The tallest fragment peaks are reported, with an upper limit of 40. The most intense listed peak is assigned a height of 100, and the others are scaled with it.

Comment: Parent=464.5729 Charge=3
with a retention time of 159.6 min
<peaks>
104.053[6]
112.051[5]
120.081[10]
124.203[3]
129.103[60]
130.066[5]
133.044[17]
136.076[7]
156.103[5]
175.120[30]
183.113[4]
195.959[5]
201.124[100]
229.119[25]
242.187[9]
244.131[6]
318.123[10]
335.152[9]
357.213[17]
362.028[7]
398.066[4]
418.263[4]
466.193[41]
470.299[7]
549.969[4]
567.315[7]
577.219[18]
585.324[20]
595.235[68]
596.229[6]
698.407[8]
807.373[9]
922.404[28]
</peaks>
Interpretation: DILKDLVEMC(cam)R, probability 0.99
Mods: carbamidomethylation on C10 | Elemental formula: C58H102N16O19S2 | Calculated monoisotopic mass: 1390.6949 Da | Matched intensity: 77% | Source protein: Vacuolar protein sorting-associated protein 35 (VPS35, Q96QK1) | Neutral mass: 1390.697 Da
Fragment ions:
mz,ion
104.053,Imm-M
133.044,Imm-C(cam)
175.120,y1
201.124,a2
229.119,b2
242.187,LK internal
244.131,KD internal
318.123,y2-17
335.152,y2
357.213,LKD internal
466.193,y3
470.299,b4
567.315,b5-18
577.219,y4-18
585.324,b5
595.235,y4
698.407,b6
807.373,y6
922.404,y7

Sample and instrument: Organism: Homo sapiens. Recorded for this sample: strain: HUVEC (primary human umbilical vein endothelial cells); material: endothelial cells; treatment: interleukin 1-beta; extract: cytoplasmic fraction; method: Q Exactive, data-dependent acquisition, label-free. Protease for the digest: trypsin. Fragmentation | HCD.